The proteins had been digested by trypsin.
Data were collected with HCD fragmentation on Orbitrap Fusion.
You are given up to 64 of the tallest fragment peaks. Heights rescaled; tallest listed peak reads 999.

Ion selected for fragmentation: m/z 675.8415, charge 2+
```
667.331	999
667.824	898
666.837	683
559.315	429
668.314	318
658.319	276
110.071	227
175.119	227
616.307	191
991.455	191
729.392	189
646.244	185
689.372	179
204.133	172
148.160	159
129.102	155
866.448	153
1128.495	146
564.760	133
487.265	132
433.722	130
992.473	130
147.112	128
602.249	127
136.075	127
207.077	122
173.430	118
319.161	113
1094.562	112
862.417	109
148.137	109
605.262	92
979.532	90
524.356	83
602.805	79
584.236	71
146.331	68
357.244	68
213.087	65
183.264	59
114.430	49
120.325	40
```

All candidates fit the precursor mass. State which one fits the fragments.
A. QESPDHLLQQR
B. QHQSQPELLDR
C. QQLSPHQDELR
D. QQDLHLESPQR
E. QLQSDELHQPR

QQDLHLESPQR, labeled D. Matched ions (b and y): 1 for A, 1 for B, 2 for C, 8 for D and 1 for E.

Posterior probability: 99%
Peak labels: 110.071: imm(H), 175.119: y1, 433.722: y7^2, 487.265: y4, 602.805: y10-H2O^2, 605.262: b5-NH3, 616.307: y5, 666.837: prec-H2O^2, 667.331: prec-NH3^2, 729.392: y6, 866.448: y7, 979.532: y8, 1094.562: y9